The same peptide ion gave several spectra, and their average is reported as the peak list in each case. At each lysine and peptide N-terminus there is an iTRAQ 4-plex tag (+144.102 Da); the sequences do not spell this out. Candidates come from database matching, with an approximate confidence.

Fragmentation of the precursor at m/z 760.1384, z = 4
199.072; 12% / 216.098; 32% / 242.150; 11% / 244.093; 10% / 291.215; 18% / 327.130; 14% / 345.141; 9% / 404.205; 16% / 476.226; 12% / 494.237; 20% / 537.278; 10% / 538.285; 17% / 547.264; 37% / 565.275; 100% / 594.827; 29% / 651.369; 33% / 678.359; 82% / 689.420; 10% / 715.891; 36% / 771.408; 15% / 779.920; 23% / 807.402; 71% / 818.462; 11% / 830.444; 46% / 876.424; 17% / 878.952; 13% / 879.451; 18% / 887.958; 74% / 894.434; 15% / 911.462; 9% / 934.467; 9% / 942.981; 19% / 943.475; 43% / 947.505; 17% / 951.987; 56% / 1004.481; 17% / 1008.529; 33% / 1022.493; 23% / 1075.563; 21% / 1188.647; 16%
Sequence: DFSALESQLQDTQELLQEENRQK
Estimated probability: 0.99
Molecular formula: C123[13C]6H209N35[15N]2O47
Explained intensity: 96%
Backbone bonds with an ion: 18 of 22
Residues the ladder does not order: D1-S3, N20-Q22
Peaks accounted for: y1 +K (291.215), y4 +NRQ (689.420), y5 +E (818.462), y6 +E (947.505), y7 +Q (1075.563), y7^2 (538.285), y8 +L (1188.647), y8^2 (594.827), y9^2 +L (651.369), y10^2 +E (715.891), y11^2 +Q (779.920), y12^2 +T (830.444), y13^2 +D (887.958), y14^2 +Q (951.987), y15^2 +L (1008.529), b3 +DFS (494.237), b4 +A (565.275), b5 +L (678.359), b6 +E (807.402), b7 +S (894.434), b8 +Q (1022.493), y11-NH3^2 (771.408), y13-H2O^2 (878.952), y13-NH3^2 (879.451), y14-H2O^2 (942.981), y14-NH3^2 (943.475), b3-H2O (476.226), b4-H2O (547.264), b7-H2O (876.424), b8-H2O (1004.481), a4 (537.278), int. SQ (216.098), int. QL (242.150), int. QD (244.093), int. ESQ-H2O (327.130), int. ESQ (345.141)

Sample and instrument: The origin of the sample is Plasmodium falciparum. Peptide fragmentation: HCD.